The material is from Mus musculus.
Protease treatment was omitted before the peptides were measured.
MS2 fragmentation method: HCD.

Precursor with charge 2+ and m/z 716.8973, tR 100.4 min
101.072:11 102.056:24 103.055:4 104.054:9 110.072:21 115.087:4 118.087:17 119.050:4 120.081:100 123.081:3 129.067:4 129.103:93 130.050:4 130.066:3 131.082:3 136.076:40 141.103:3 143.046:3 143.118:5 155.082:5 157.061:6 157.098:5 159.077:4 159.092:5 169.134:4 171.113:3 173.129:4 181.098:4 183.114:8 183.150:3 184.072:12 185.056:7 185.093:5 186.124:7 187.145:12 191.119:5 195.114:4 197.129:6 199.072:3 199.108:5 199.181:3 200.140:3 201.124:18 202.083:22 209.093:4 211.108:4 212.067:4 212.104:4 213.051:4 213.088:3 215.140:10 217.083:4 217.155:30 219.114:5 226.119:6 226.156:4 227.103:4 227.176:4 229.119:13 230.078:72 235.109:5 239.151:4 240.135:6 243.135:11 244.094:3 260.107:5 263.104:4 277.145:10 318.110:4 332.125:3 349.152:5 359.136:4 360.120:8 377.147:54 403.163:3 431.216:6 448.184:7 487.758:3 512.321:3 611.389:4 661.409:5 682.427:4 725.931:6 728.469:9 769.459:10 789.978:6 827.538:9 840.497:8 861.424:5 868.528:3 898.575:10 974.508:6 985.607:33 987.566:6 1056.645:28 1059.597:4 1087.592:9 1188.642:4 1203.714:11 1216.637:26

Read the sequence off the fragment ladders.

The uncharged mass of the precursor at m/z 716.8973 (2+) is 1431.780 Da.

For the y series, read from the C-terminus and start from water plus a proton (19.018):
y1 118.087: +99.069 = V
y2 217.155: +99.068 = V
y? 728.469: +511.314 = an unread stretch
y? 827.538: +99.069 = V
y? 898.575: +71.037 = A
y? 985.607: +87.032 = S
y? 1056.645: +71.038 = A
y? 1203.714: +147.069 = F
Remaining mass between the last y ion and MH+: 229.07 = a gap that could be D + N

The b series goes from the N-terminus, and its starting value is a proton (1.007):
b2 230.078: +229.071 = a gap that could be D + N
b3 377.147: +147.069 = F
b4 448.184: +71.037 = A
b? 861.424: +413.240 = an unread stretch
b? 974.508: +113.084 = L/I
b? 1087.592: +113.084 = L/I
b? 1216.637: +129.045 = E
From the final b ion to the full peptide (MH+, water subtracted): 198.14 = maybe V + V

b 861.424 plus y 728.469 differs from the neutral mass plus two protons by 156.10 = R

These singly charged ions give only part of the sequence: <gap 229.071>FASAVRLLEVV. Read L as L or I.

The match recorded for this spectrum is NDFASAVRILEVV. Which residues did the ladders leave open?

Gap 229.071 -> ND (229.070)
The peptide's calculated mass is 1431.772 Da.

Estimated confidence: very strong, 99%
Peaks accounted for:
- immonium E, 102.056
- y1, 118.087
- immonium F, 120.081
- int(AS-CO), 131.082
- int(AV-CO), 143.118
- int(AS), 159.077
- int(AV), 171.113
- int(FA-CO), 191.119
- int(IL-CO), 199.181
- int(EV-CO), 201.124
- a2, 202.083
- int(EV-H2O), 211.108
- b2-H2O, 212.067
- b2-NH3, 213.051
- int(LE-CO), 215.140
- y2, 217.155
- int(FA), 219.114
- int(IL), 227.176
- int(EV), 229.119
- b2, 230.078
- int(DF-CO), 235.109
- int(LE), 243.135
- int(DF), 263.104
- a3, 349.152
- b3-H2O, 359.136
- b3-NH3, 360.120
- b3, 377.147
- b8++, 431.216
- b4, 448.184
- b9++, 487.758
- int(RILE), 512.321
- y6, 728.469
- y7, 827.538
- b8, 861.424
- y8, 898.575
- b9, 974.508
- y9, 985.607
- y10, 1056.645
- a10, 1059.597
- b10, 1087.592
- a11, 1188.642
- y11, 1203.714
- b11, 1216.637